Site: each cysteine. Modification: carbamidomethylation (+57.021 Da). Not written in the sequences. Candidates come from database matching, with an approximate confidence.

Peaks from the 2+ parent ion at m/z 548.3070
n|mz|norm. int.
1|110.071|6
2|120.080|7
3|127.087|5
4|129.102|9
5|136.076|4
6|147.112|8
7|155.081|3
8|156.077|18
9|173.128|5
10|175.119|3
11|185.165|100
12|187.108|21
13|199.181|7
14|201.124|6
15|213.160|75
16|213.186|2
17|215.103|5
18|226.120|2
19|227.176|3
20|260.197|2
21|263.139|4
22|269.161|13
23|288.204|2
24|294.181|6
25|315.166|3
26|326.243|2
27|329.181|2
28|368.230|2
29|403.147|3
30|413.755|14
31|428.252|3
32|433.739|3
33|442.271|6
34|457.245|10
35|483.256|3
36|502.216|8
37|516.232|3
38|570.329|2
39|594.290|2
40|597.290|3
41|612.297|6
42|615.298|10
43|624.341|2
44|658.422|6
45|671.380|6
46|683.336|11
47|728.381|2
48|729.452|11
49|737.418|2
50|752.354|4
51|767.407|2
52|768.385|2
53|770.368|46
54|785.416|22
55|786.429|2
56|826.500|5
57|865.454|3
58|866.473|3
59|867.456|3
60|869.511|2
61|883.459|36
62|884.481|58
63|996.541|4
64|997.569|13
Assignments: 156.077: y1; 269.161: y2; 368.230: y3; 483.256: y4; 612.297: y5; 683.336: y6; 770.368: y7; 883.459: y8; 996.541: y9; 213.160: b2; 326.243: b3; 728.381: b7; 594.290: y5-H2O; 752.354: y7-H2O; 185.165: a2; 173.128: int IS-CO; 187.108: int DV-CO; 199.181: int LI-CO; 201.124: int IS; 215.103: int DV; 227.176: int LI; 403.147: int SAED; 110.071: immonium H
Top hit: VLISAEDVLH
Match confidence: confident
PTMs: none
Monoisotopic mass: 1094.5972 Da
Error: +2.1 ppm
Cleavages seen: 9 of 9
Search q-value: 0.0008
Neutral mass: 1094.599 Da
Stretches of unproven order: none

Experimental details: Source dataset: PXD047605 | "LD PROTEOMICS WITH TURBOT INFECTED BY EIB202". The sample derives from Scophthalmus maximus. Recorded for this sample: material: liver lipid droplets; time: 48 hours post-injection; treatment: PBS injection (control). Proteolysis was carried out with trypsin. Instrument = Q Exactive HF; fragmentation = HCD.